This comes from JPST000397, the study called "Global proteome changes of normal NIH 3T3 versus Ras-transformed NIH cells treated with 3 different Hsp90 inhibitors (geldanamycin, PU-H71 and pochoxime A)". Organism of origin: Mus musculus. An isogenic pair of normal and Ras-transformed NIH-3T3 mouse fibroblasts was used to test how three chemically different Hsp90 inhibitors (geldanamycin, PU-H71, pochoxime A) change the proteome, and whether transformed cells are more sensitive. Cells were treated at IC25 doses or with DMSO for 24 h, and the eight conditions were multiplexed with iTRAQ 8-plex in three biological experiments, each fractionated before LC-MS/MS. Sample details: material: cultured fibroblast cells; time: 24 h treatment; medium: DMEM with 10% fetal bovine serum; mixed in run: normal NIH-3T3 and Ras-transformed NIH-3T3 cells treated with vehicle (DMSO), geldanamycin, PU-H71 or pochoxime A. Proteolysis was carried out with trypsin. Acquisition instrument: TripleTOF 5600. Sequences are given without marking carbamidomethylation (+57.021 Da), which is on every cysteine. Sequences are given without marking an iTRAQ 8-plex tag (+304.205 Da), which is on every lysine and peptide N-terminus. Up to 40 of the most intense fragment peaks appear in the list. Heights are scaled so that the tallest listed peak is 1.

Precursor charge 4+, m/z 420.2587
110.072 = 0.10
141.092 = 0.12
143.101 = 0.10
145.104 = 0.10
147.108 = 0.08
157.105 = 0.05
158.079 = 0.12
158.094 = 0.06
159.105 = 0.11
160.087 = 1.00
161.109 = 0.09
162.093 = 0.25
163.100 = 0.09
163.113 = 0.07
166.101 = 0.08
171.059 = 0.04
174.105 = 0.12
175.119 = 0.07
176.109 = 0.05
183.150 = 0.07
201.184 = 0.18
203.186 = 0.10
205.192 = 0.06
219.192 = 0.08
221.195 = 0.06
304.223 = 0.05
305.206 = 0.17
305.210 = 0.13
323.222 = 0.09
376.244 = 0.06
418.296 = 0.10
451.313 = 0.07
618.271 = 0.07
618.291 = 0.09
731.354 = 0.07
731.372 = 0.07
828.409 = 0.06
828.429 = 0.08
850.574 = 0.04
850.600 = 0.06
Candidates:
* LKPLGEQER (0.90)
PTMs: only the fixed ones | Molecular formula: C60[13C]14H128N20[15N]2O21 | Mass error: +1.3 ppm | Bonds covered: 5 of 8 | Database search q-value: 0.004 | Protein match: Thimet oligopeptidase (Thop1, Q8C1A5) | Residues the ladder does not order: G5-E8
Annotation:
ion	m/z
y1	175.119
y5	618.291
y6	731.372
y7	828.429
b1	418.296
b2	850.600
y1-17	158.094